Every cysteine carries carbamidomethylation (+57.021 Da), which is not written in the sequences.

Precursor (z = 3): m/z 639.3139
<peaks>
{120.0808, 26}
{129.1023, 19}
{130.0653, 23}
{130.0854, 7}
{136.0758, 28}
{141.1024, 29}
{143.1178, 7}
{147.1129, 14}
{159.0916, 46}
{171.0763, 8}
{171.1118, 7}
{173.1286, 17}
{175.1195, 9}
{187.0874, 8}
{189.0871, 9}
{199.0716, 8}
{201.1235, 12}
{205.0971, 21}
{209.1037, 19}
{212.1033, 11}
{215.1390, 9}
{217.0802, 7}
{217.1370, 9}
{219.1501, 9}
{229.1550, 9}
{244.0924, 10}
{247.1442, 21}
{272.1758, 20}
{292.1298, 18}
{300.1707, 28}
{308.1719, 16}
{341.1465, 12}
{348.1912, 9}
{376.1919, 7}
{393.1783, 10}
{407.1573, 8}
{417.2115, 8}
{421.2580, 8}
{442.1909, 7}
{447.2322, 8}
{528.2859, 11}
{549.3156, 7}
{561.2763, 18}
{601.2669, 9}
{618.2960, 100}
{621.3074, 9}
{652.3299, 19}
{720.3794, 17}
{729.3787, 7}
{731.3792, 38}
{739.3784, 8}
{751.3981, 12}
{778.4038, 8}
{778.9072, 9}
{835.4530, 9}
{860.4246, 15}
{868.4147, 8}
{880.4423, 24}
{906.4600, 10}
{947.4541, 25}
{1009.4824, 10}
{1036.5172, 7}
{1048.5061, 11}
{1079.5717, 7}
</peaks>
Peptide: IWLDPNESSEIANANSR (confidence 0.99)
Mods: none
Formula: C81H126N24O30
Precursor error: +6.6 ppm
Bond coverage: 8 of 16
Precursor neutral mass: 1914.920 Da
Labelled peaks:
<peaks>
{120.0808, 26} "n/a"
{129.1023, 19} "n/a"
{130.0653, 23} "n/a"
{130.0854, 7} "n/a"
{136.0758, 28} "n/a"
{141.1024, 29} "n/a"
{143.1178, 7} "n/a"
{147.1129, 14} "n/a"
{159.0916, 46} "W immonium"
{171.0763, 8} "n/a"
{171.1118, 7} "n/a"
{173.1286, 17} "n/a"
{175.1195, 9} "y1"
{187.0874, 8} "n/a"
{189.0871, 9} "n/a"
{199.0716, 8} "n/a"
{201.1235, 12} "n/a"
{205.0971, 21} "n/a"
{209.1037, 19} "n/a"
{212.1033, 11} "n/a"
{215.1390, 9} "n/a"
{217.0802, 7} "n/a"
{217.1370, 9} "n/a"
{219.1501, 9} "n/a"
{229.1550, 9} "n/a"
{244.0924, 10} "n/a"
{247.1442, 21} "n/a"
{272.1758, 20} "a2"
{292.1298, 18} "n/a"
{300.1707, 28} "b2"
{308.1719, 16} "n/a"
{341.1465, 12} "n/a"
{348.1912, 9} "n/a"
{376.1919, 7} "y3"
{393.1783, 10} "n/a"
{407.1573, 8} "n/a"
{417.2115, 8} "n/a"
{421.2580, 8} "n/a"
{442.1909, 7} "n/a"
{447.2322, 8} "y4"
{528.2859, 11} "b4"
{549.3156, 7} "n/a"
{561.2763, 18} "y5"
{601.2669, 9} "n/a"
{618.2960, 100} "n/a"
{621.3074, 9} "n/a"
{652.3299, 19} "n/a"
{720.3794, 17} "n/a"
{729.3787, 7} "n/a"
{731.3792, 38} "n/a"
{739.3784, 8} "b6"
{751.3981, 12} "n/a"
{778.4038, 8} "n/a"
{778.9072, 9} "n/a"
{835.4530, 9} "n/a"
{860.4246, 15} "n/a"
{868.4147, 8} "b7"
{880.4423, 24} "n/a"
{906.4600, 10} "n/a"
{947.4541, 25} "n/a"
{1009.4824, 10} "n/a"
{1036.5172, 7} "n/a"
{1048.5061, 11} "y10"
{1079.5717, 7} "n/a"
</peaks>

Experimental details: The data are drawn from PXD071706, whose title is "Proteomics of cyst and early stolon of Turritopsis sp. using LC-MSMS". Conditions of this sample: organism: Turritopsis sp; material: cyst; treatment: mechanical injury. Proteins were cut into peptides with trypsin. MS instrument: LTQ Orbitrap | fragmentation: HCD.